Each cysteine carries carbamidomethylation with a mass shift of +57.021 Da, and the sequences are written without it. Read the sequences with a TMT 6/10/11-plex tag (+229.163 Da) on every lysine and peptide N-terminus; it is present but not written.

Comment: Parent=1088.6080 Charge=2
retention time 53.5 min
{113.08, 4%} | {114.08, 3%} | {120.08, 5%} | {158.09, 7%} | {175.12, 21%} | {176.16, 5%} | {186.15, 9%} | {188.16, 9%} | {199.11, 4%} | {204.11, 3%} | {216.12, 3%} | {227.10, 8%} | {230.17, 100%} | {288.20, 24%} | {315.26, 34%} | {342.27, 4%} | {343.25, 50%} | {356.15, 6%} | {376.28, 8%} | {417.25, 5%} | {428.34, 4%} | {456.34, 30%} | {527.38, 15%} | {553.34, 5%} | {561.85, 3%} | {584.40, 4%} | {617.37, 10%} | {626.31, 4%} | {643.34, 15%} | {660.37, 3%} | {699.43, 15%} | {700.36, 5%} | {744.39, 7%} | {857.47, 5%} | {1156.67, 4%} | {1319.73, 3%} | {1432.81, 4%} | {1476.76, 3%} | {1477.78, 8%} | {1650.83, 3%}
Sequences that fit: {"LLAPLM[Oxidation]PFLAEELW[Trp->Kynurenin]QR": 0.30}
Annotated peaks:
120.08 imm F
158.09 y1-NH3
175.12 y1
230.17 cleaved tag
315.26 a1
343.25 b1
428.34 a2
456.34 b2
527.38 b3

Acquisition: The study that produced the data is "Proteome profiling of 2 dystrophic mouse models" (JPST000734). Sample source (organism): Mus musculus. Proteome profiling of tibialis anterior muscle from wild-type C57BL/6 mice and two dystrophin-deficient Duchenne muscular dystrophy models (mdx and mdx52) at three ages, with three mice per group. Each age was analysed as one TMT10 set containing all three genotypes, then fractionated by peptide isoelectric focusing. Conditions of this sample: strain: C57BL/6 background; material: tibialis anterior muscle; health: mixed: healthy and Duchenne muscular dystrophy models; time: 80 weeks of age; multiplexed genotypes: wild type, mdx, mdx52 (3 mice each); fraction: IEF fraction 58. The protease used was trypsin. Fragmentation: HCD; instrument: Q Exactive.